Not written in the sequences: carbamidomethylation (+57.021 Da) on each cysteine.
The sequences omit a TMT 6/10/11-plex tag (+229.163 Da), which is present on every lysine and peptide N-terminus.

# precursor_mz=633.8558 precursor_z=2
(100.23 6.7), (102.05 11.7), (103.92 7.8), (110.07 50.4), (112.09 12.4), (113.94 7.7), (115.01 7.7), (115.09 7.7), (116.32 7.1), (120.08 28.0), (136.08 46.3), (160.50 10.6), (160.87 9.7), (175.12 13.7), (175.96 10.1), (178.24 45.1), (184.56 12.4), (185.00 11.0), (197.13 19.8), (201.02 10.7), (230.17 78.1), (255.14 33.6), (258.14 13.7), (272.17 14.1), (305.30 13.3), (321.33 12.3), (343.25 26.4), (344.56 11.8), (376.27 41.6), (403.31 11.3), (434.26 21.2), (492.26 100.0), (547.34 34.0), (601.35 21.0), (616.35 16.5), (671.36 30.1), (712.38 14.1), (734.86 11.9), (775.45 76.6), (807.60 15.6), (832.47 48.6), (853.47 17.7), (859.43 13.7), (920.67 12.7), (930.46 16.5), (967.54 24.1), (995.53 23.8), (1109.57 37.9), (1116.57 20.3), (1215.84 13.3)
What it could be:
  GFLIDGYPR (0.99)
PTMs: only the fixed ones | Theoretical neutral mass: 1265.6971 Da | From protein: Adenylate kinase isoenzyme 1 (AK1, A0ABI8ALV9) | Organism: Felis catus | Stretches of unproven order: G1-F2, I4-D5
Assignments: imm R-NH3 at 112.09 | imm F at 120.08 | imm Y at 136.08 | y_1 at 175.12 | whole tag at 230.17 | y_2-NH3 at 255.14 | y_2 at 272.17 | b_2 at 434.26 | y_4 at 492.26 | b_3 at 547.34 | b_5 at 775.45 | b_6 at 832.47 | a_7 at 967.54 | b_7 at 995.53
Probably co-isolated: AGQQGLSVAFDLATHR (3+, m/z 634.01): b_5 at 671.36 | y_6 at 712.38 | y_7 at 859.43 | y_10 at 1116.57

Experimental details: Sample: Felis catus. Experimental condition: material: kidney medulla. Proteins were digested with trypsin. Spectra from Orbitrap Fusion Lumos.